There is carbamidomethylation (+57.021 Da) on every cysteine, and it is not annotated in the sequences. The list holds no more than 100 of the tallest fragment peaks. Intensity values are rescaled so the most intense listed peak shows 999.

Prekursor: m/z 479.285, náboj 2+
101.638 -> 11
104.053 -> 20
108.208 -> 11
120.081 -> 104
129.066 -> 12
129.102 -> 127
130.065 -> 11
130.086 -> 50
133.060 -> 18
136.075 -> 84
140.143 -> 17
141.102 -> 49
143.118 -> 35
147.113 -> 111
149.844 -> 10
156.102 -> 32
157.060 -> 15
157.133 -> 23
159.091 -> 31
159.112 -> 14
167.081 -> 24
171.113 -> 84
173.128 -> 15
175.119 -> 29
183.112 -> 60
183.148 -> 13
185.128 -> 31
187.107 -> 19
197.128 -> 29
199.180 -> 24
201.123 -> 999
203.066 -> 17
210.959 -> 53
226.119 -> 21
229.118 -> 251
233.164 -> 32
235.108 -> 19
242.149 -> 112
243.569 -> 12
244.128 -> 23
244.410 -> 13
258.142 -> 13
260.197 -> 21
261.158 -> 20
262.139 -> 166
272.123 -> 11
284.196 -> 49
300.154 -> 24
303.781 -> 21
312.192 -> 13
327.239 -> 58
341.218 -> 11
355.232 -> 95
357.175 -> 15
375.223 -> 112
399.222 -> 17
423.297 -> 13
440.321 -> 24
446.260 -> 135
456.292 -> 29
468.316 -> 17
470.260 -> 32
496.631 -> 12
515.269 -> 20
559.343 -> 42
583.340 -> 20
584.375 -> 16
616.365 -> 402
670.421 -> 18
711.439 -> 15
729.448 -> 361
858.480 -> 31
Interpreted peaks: 201.123 [a(2)], 616.365 [y(6)], 729.448 [y(7)], 229.118 [b(2)], 262.139 [y(2)], 446.260 [y(4)], 129.102 [y(1)-H2O], 375.223 [y(3)], 242.149 [internal GLA], 147.113 [y(1)], 355.232 [internal IGLA], 171.113 [internal IG], 130.086 [y(1)-NH3], 284.196 [internal IIG], 559.343 [y(5)], 143.118 [internal IG-CO], 185.128 [internal LA], 300.154 [internal ALD], 157.133 [internal LA-CO], 244.128 [y(2)-H2O], 583.340 [b(6)], 399.222 [b(4)], 711.439 [y(7)-H2O]
Peptide call: DIIGLALDK - confident, 99%
Modifications: none
Explained intensity: 73%
Bond coverage: 7 of 8
From protein: Dihydropyrimidine dehydrogenase [NADP(+)] (LOC116293513, A0A6P8HKB1)
Protein positions: 924-932
Residues the ladder does not order: D1-I2

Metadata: The sample material stems from Actinia fragacea. Experimental condition: material: nematocysts; extract: SDT buffer protein extract, trypsin digest. Protease for the digest: trypsin. MS used: Q Exactive HF.